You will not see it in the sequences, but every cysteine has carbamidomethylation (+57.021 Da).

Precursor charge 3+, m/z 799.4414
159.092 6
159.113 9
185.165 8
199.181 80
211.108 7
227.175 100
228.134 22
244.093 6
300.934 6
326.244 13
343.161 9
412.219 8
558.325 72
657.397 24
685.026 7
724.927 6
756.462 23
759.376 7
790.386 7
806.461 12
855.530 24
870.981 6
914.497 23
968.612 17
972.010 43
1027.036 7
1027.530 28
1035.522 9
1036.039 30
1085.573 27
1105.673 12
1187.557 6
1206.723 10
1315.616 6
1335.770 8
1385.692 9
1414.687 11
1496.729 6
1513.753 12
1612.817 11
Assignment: LLVQDSEYLETHLVVVPTNVK
Confidence: 0.99
Theoretical neutral mass: 2395.2999 Da
Cleavages seen: 15 of 20
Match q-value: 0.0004
Precursor neutral mass: 2395.302 Da
Order taken from the database: P17-K21
Matched peaks: 199.181 a2, 227.175 b2, 228.134 int. VQ, 244.093 int. QD, 326.244 b3, 343.161 int. VQD, 412.219 int. VPTN, 558.325 y5, 657.397 y6, 724.927 y13++, 756.462 y7, 806.461 y14++, 855.530 y8, 870.981 y15++, 914.497 y16++, 968.612 y9, 972.010 y17++, 1027.036 y18-H2O++, 1027.530 y18-NH3++, 1036.039 y18++, 1085.573 y19++, 1105.673 y10, 1206.723 y11, 1335.770 y12

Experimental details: Sample conditions: organism: Botrytis cinerea; strain: B05.10; material: mycelium; genotype: wild type; medium: YEPD; extract: anti-lactyllysine enriched tryptic peptides. The peptides come from proteins digested with trypsin. Fragmentation was carried out by HCD, with Q Exactive HF as the instrument.